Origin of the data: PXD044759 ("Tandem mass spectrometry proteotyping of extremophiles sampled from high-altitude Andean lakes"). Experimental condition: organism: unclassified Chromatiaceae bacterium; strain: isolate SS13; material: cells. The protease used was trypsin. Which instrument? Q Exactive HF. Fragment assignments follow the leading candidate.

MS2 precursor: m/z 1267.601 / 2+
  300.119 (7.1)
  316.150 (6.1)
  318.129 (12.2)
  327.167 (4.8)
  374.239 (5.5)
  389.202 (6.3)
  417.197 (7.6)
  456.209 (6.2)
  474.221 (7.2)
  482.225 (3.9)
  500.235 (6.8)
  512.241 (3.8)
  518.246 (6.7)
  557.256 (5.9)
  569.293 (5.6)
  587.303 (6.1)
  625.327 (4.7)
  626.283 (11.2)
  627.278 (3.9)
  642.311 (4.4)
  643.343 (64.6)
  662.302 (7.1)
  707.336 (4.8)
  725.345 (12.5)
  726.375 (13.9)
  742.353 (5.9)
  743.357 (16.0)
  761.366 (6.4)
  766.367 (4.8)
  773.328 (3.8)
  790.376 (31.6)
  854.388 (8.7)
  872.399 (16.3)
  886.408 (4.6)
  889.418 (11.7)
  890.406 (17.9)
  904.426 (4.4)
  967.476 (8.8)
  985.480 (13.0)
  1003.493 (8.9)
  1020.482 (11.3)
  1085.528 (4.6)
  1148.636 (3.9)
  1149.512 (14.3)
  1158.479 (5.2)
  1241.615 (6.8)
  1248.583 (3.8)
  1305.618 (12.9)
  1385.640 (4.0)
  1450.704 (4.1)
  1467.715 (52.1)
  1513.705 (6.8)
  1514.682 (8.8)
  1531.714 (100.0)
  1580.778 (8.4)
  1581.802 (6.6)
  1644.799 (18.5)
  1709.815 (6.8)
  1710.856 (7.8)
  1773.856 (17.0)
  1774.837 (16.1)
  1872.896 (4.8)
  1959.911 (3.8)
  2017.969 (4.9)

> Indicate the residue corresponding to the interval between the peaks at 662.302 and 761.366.
The observed gap, 99.064, agrees with the residue mass of valine (V), 99.068.

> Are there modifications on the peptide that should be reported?
Yes. Mods: oxidation on M18.

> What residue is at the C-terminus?
K = lysine.

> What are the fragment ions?
374.239  y3
643.343  y6
790.376  y7
1020.482  y9
1149.512  y10
1248.583  y11
1305.618  y12
1531.714  y14
766.367  y14 2+
1644.799  y15
1773.856  y16
1872.896  y17
1959.911  y18
318.129  b3
417.197  b4
518.246  b5
662.302  b7
761.366  b8
890.406  b9
1003.493  b10
625.327  y6-H2O
726.375  y7-CH4SO
1085.528  y10-CH4SO
1241.615  y12-CH4SO
1467.715  y14-CH4SO
1513.705  y14-H2O
1514.682  y14-NH3
300.119  b3-H2O
500.235  b5-H2O
557.256  b6-H2O
743.357  b8-H2O
872.399  b9-H2O
985.480  b10-H2O
389.202  a4
316.150  TDV internal

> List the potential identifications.
TTDVTGSVELPEGVEMVM[Oxidation]PGDNLK - 98%